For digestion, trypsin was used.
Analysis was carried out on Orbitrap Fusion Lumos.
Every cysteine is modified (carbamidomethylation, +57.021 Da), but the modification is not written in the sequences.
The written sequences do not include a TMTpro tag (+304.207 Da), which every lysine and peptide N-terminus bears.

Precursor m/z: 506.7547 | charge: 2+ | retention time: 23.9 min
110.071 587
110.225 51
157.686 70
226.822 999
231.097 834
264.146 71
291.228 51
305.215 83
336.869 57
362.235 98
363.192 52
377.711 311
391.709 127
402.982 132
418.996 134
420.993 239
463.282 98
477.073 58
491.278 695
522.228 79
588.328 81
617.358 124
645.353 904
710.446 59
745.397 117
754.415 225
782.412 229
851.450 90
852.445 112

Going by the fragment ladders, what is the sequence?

Neutral precursor mass: 1011.495 Da, from m/z 506.7547 at charge 2+.

b series | from N-terminus | start H+ (1.007):
b1 362.235: +361.228 = G with the terminal +304.21
b2 491.278: +129.043 = E
b3 588.328: +97.050 = P
b4 645.353: +57.025 = G
b5 782.412: +137.059 = H
The whole peptide (MH+ - H2O) lies 212.08 above the last b ion, matching possibly D + P

These steps get as far as GEPGH(212.08 Da), leaving the gaps open.

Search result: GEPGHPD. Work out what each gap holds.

The gap of 212.08 is PD, calculated 212.080.
Its calculated mass is 1011.495 Da, and the precursor gives 1011.495.

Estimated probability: 95%
What each peak is: 645.353 -> b4; 231.097 -> y2; 491.278 -> b2; 110.071 -> imm(H); 782.412 -> b5; 754.415 -> a5; 391.709 -> b5²⁺; 617.358 -> a4; 463.282 -> a2; 362.235 -> b1; 305.215 -> cleaved tag; 588.328 -> b3; 522.228 -> y5